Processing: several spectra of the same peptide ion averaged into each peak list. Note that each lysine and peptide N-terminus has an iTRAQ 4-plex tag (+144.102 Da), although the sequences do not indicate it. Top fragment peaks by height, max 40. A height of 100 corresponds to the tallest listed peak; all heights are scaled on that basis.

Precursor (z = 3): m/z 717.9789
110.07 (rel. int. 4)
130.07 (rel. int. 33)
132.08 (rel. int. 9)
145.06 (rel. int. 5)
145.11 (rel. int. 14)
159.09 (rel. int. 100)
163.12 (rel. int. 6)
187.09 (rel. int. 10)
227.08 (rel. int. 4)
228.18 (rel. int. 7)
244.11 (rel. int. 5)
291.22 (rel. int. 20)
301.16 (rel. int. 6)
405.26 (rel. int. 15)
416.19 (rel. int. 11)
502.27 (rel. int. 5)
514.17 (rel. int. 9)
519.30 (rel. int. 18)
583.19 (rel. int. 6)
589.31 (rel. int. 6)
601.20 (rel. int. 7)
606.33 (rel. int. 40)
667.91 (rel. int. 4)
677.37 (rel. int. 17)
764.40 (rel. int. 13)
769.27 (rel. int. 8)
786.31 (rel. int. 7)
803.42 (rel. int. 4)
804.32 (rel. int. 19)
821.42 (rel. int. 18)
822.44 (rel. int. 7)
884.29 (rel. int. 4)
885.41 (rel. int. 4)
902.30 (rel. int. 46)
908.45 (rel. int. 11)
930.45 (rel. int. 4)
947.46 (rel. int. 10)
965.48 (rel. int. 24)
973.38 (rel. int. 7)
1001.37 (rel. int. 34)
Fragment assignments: 291.22 y1; 405.26 y2; 519.30 y3; 606.33 y4; 677.37 y5; 764.40 y6; 821.42 y7; 908.45 y8; 965.48 y9; 514.17 b3; 601.20 b4; 902.30 b6; 1001.37 b7; 502.27 y3-NH3; 589.31 y4-NH3; 803.42 y7-H2O; 947.46 y9-H2O; 301.16 b2-H3PO4; 416.19 b3-H3PO4; 583.19 b4-H2O; 769.27 b5-H2O; 804.32 b6-H3PO4; 884.29 b6-H2O; 973.38 a7; 145.06 int GS; 244.11 int WG; 159.09 imm W; 145.11 whole tag; 822.44 y7 iso1
Peptide: SS(ph)DSWDVWGSGSASNNK
Reliability: 70%
Next best: S(ph)SDSWDVWGSGSASNNK (25%)
From protein: ADP-ribosylation factor GTPase-activating protein 1 (Arfgap1, Q9EPJ9)
Protein positions: 359-375
Organism: Mus musculus

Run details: Sample origin: Mus musculus. Fragmentation = HCD.